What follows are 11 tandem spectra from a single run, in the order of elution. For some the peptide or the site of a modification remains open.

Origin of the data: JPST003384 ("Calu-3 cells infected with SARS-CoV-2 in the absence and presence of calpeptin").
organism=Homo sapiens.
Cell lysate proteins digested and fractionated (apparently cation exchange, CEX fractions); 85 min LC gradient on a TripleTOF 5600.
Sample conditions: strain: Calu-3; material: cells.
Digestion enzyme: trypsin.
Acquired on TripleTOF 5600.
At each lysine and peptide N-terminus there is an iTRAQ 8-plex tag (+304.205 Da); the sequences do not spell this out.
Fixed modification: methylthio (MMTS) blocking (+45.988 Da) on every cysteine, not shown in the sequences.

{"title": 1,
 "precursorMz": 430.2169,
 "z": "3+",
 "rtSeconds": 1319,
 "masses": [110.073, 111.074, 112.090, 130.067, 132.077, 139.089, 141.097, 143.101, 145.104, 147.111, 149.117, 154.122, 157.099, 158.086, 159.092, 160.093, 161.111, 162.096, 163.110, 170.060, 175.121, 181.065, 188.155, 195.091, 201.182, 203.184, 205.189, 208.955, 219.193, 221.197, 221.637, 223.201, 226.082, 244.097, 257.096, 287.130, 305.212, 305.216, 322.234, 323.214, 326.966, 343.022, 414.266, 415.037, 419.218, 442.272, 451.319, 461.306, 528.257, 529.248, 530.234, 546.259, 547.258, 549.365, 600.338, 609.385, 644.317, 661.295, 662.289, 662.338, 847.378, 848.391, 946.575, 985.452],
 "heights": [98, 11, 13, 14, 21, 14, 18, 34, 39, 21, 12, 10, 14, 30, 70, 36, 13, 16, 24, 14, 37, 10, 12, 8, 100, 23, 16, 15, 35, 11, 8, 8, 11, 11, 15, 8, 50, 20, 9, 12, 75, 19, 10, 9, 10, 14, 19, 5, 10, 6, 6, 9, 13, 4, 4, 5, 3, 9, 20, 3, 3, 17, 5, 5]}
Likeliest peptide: HWDQNER (45%)
What each peak is: 110.07 Imm-H | 111.07 Imm-H isotope | 159.09 Imm-W | 175.12 y1 | 221.64 b1++ | 287.13 y2-NH3 | 305.21 whole tag | 442.27 b1 | 528.26 y4-H2O | 546.26 y4 | 661.30 y5 | 847.38 y6

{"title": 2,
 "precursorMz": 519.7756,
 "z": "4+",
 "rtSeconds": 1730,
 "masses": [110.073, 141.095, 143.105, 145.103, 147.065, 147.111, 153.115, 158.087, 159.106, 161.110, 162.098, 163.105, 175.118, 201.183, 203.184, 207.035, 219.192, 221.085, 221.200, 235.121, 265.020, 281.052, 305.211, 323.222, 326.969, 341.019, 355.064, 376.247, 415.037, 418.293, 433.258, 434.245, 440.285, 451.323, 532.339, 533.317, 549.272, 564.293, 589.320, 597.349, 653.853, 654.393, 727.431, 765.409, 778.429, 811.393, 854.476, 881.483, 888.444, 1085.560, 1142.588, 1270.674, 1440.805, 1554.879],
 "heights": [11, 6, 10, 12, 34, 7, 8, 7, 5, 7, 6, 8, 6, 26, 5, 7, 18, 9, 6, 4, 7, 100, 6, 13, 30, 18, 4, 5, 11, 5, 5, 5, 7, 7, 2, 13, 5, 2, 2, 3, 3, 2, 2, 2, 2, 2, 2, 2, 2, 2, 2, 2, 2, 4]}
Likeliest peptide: not identified

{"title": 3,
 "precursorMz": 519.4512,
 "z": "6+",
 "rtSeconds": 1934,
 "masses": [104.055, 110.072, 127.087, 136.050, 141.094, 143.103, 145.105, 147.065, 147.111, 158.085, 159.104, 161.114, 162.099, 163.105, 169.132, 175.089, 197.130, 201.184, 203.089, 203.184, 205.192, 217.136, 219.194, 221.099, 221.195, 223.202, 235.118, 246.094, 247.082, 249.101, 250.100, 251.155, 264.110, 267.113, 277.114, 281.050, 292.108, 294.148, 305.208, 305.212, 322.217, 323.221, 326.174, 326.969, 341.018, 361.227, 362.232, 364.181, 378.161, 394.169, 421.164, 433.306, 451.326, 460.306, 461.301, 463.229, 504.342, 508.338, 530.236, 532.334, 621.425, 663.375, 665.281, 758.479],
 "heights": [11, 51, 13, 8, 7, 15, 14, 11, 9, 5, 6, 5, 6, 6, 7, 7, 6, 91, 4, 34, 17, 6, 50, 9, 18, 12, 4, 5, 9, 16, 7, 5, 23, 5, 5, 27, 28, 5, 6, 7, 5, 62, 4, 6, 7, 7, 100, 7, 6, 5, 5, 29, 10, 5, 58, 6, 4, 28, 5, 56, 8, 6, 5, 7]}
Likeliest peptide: no peptide assigned

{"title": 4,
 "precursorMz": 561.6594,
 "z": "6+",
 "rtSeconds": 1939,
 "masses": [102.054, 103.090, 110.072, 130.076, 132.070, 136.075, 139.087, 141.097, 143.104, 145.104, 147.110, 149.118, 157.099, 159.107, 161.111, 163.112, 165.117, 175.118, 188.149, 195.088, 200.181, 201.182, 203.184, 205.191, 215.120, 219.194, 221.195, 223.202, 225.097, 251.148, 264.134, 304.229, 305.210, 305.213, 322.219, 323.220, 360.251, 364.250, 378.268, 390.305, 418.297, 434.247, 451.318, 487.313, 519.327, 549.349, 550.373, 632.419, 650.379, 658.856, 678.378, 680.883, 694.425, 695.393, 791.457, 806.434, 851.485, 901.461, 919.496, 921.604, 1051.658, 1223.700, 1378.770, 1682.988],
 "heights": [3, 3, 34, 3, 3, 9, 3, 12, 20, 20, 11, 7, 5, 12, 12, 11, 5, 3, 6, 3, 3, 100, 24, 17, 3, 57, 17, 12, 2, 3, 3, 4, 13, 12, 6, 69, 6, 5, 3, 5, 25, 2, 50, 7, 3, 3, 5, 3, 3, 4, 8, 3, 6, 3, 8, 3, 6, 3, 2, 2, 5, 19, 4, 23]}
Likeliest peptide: no peptide assigned

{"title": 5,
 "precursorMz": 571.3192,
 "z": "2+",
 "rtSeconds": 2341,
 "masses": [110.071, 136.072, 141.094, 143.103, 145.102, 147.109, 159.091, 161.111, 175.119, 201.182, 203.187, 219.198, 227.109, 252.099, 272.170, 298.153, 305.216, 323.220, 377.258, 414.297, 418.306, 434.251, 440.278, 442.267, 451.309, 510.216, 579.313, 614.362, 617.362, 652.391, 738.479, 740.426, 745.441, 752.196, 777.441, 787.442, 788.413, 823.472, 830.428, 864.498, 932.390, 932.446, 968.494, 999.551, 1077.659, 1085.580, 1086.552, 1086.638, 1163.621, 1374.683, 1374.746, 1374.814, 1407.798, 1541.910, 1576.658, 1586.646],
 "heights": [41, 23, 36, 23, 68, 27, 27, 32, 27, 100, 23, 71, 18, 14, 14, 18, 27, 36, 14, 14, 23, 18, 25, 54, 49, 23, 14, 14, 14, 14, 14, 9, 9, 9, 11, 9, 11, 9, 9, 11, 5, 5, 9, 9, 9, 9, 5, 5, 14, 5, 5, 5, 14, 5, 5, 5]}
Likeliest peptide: none found

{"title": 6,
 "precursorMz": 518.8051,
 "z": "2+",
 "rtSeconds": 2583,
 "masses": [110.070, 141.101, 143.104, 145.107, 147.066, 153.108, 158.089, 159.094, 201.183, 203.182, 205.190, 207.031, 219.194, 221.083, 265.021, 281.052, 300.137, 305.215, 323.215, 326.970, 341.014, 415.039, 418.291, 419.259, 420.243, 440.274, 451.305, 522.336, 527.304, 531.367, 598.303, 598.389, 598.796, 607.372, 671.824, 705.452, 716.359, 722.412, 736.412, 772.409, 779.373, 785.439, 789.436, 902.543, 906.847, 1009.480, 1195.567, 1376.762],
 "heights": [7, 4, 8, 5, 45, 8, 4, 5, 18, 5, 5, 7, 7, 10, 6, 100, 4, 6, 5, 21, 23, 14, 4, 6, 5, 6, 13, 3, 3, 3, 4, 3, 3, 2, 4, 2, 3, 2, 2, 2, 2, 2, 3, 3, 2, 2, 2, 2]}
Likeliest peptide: not identified

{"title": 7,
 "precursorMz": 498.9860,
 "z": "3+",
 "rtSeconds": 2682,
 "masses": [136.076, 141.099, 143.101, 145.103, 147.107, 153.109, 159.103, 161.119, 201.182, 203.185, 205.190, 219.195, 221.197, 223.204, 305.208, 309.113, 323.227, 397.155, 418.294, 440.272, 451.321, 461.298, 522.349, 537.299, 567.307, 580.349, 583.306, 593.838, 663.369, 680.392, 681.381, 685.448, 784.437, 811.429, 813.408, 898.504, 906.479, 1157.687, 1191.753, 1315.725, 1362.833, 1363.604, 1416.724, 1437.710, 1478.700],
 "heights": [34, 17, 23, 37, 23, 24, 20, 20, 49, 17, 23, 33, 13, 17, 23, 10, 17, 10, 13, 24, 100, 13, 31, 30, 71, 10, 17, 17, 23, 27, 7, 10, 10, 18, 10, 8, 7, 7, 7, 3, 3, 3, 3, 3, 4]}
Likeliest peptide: no confident match

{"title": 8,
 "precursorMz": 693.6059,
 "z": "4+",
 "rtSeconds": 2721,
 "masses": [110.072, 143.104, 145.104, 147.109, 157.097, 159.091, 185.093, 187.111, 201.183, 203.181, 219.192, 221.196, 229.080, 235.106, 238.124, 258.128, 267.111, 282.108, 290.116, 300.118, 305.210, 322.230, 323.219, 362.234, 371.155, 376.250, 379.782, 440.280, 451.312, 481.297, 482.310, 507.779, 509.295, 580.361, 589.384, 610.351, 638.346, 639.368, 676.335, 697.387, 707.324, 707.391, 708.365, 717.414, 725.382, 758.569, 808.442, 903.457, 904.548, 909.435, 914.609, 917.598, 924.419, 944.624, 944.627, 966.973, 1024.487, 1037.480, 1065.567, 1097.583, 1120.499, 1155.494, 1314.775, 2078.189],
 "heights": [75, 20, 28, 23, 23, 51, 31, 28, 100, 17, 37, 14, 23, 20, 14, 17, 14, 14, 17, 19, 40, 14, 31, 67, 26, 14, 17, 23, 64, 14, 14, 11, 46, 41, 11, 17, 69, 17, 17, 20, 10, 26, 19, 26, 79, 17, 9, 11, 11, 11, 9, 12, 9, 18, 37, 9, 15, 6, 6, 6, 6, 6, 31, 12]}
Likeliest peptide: GFESPSDNSSAMLLQWHEK (90%)
Modifications: only the fixed ones; Matched intensity: 43%; Bonds covered: 8 of 18; Residues whose order the peaks leave open: P5-D7, N8-W16
What each peak is: 110.07 Imm-H | 159.09 Imm-W | 282.11 internal PSD-H2O | 290.12 internal SAM | 300.12 internal PSD | 305.21 whole tag | 362.23 b1 | 451.31 y1 | 507.78 y5-NH3++ | 509.30 b2 | 580.36 y2 | 610.35 a3 | 638.35 b3 | 717.41 y3 | 725.38 b4 | 808.44 y11-H2O++ | 966.97 y14-NH3++ | 1024.49 b7

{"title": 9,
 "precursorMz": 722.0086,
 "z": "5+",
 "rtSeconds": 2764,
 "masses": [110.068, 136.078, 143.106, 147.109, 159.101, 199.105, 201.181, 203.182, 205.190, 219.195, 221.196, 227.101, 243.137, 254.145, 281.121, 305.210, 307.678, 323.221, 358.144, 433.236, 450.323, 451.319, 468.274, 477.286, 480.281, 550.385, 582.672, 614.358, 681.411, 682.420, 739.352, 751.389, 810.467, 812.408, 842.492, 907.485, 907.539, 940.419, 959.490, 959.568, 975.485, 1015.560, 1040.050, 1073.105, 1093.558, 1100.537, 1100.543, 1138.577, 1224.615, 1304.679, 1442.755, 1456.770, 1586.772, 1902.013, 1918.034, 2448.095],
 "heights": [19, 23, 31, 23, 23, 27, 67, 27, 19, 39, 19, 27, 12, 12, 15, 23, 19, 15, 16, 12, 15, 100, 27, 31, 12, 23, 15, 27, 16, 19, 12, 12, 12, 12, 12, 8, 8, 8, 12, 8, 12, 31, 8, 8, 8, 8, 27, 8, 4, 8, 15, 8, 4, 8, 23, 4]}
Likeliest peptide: TAHLDEEVNKGDILVVATGQPEMVK (75%)
What each peak is: 110.07 Imm-H | 305.21 whole tag | 307.68 b3++ | 358.14 internal PEM | 451.32 y1 | 550.39 y2 | 614.36 b3 | 810.47 y4 | 907.54 y5 | 1100.54 b7 | 1918.03 b12

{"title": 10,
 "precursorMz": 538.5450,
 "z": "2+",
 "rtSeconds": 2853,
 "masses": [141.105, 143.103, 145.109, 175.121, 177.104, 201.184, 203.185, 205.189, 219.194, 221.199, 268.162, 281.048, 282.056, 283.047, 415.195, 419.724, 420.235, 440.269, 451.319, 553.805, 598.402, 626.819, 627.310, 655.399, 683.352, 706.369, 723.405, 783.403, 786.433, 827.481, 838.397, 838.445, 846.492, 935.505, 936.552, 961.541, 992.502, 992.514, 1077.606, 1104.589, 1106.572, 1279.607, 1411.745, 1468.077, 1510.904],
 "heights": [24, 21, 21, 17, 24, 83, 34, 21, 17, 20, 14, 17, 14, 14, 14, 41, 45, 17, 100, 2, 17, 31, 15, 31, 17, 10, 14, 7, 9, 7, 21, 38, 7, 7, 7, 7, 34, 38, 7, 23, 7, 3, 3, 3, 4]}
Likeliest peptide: no confident match

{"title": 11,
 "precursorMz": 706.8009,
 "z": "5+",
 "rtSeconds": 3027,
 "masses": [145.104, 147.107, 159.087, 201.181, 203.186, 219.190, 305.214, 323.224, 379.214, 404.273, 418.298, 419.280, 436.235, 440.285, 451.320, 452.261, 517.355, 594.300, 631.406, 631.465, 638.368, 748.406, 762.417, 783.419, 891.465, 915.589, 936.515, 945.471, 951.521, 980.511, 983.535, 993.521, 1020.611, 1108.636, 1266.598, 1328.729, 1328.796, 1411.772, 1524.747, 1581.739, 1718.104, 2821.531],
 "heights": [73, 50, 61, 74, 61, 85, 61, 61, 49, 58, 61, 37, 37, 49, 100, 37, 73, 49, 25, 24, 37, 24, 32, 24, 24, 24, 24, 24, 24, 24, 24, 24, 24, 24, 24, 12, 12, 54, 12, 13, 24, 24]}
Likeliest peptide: no confident match